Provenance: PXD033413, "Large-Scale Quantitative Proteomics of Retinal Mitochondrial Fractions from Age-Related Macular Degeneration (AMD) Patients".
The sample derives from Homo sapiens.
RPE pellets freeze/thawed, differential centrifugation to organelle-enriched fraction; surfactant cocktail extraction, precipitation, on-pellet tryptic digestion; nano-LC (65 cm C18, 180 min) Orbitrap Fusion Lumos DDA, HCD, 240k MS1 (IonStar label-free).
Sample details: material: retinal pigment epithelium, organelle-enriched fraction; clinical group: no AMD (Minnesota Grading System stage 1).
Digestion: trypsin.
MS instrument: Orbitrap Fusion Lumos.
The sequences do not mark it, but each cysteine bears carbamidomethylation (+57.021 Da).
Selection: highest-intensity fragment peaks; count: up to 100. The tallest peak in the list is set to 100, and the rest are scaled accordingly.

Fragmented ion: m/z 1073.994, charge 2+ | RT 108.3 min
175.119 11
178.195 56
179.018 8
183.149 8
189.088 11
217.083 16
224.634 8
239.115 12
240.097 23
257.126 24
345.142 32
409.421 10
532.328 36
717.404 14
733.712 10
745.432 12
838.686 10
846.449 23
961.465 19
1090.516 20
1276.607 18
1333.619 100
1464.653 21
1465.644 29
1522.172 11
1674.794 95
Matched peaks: 175.119 = y1, 189.088 = a2, 217.083 = b2, 257.126 = int. QQ, 345.142 = b3, 532.328 = y4, 717.404 = y6, 846.449 = y7, 961.465 = y8, 1090.516 = y9, 1276.607 = y10, 1333.619 = y11, 1464.653 = y12, 1465.644 = y12 iso1, 1674.794 = y14
Possible identities:
1) SEQQPLMGWEDEGQPFIR - 99%
Explained intensity: 74%; Cleavages seen: 12 of 17; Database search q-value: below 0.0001; Source protein: Sodium/potassium/calcium exchanger 5 (SLC24A5, Q71RS6); Location: 242-259